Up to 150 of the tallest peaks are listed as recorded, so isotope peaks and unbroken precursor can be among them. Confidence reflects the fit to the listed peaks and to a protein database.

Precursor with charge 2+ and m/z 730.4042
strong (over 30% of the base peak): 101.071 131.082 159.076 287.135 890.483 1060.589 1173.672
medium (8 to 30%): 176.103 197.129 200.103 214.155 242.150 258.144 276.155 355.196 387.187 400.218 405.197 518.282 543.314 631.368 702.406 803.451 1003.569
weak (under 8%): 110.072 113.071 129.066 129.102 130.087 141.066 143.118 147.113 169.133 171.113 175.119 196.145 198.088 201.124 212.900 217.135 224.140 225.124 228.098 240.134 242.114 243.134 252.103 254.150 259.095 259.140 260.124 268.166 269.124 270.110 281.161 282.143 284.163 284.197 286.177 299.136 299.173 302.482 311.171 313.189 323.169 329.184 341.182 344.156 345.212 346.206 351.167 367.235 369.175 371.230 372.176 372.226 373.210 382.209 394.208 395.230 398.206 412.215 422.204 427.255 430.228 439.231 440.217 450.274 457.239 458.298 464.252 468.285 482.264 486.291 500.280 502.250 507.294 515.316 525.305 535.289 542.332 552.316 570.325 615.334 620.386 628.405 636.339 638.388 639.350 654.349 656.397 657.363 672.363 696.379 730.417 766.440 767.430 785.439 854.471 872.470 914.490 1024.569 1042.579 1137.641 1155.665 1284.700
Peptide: SAQLGLSTAIIEEK
ID confidence: 0.99
Chemical formula: C63H110N16O23 | Calculated monoisotopic mass: 1458.7930 Da | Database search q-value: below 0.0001 | Observed mass: 1458.794 Da
Assignments:
101.071 immonium Q
129.102 y1-H2O
130.087 y1-NH3
131.082 a2
141.066 b2-H2O
143.118 int. LG-CO
147.113 y1
159.076 b2
171.113 int. LG
200.103 int. AQ
201.124 int. LS
214.155 int. QL-CO
225.124 int. IE-H2O
242.114 int. STA-H2O
242.150 int. QL
243.134 int. IE
258.144 y2-H2O
259.140 a3
260.124 int. STA
268.166 int. TAI-H2O
269.124 b3-H2O
270.110 b3-NH3
276.155 y2
284.197 int. LGL
286.177 int. TAI
287.135 b3
299.173 int. QLG
313.189 int. AQL
371.230 int. LGLS
372.176 int. IEE
372.226 a4
373.210 int. LSTA
382.209 b4-H2O
387.187 y3-H2O
400.218 b4
405.197 y3
427.255 int. AIIE
439.231 b5-H2O
440.217 b5-NH3
457.239 b5
518.282 y4
542.332 a6
552.316 b6-H2O
570.325 b6
631.368 y5
639.350 b7-H2O
657.363 b7
702.406 y6
785.439 y7-H2O
803.451 y7
872.470 y8-H2O
890.483 y8
1003.569 y9
1042.579 y10-H2O
1060.589 y10
1155.665 y11-H2O
1173.672 y11
1284.700 y12-NH3

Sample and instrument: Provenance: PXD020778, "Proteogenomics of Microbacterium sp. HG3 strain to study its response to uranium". Organism of origin: Microbacterium sp. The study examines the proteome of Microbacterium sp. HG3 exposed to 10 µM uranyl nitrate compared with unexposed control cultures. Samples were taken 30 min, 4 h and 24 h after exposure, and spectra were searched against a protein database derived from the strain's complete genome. Conditions of this sample: strain: HG3. The digest was prepared with trypsin. Mass spectrometer: Q Exactive HF.